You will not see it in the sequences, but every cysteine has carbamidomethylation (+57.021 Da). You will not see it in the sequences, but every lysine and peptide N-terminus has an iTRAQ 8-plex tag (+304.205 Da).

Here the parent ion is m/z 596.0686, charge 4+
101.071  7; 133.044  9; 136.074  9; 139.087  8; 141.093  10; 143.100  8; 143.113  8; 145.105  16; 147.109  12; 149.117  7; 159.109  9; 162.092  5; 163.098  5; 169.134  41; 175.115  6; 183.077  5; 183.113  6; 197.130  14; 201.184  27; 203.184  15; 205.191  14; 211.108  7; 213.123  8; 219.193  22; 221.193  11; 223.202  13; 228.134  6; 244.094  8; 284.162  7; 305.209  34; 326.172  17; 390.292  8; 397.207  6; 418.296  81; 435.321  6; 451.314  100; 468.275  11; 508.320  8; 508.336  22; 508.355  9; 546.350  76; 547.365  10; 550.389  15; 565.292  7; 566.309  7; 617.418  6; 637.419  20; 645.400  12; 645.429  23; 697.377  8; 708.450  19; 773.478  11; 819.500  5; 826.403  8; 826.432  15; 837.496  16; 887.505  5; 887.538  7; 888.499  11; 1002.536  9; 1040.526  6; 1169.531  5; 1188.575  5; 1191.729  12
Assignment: IQVQDNEGCPVEASVK, very high, 99%
Molecular formula: C87[13C]14H169N27[15N]2O34S; Theoretical neutral mass: 2380.2518 Da; Mass error: -2.7 ppm; Matched intensity: 51%; Bond coverage: 11 of 15; Protein match: Calponin-homology (CH) domain-containing protein (FLNA, A0ABI7VSR4); Precursor neutral mass: 2380.245 Da; Order taken from the database: E7-V11
Marked peaks: y1 = 451.314, b1 = 418.296, b2 = 546.350, whole tag = 305.209, b3 = 645.429, y3 = 637.419, y4 = 708.450, int(PVE) = 326.172, y5 = 837.496, y2 = 550.389, b4 = 773.478, b5 = 888.499, b6 = 1002.536, int(QD) = 244.094, a1 = 390.292, imm(Q) = 101.071, int(QV) = 228.134, a3 = 617.418, int(PVEA) = 397.207, y5-H2O = 819.500

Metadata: Material from Felis catus was analysed. Conditions of this sample: time: 7 days post-infection. Protease for the digest: trypsin. Spectra from TripleTOF 5600.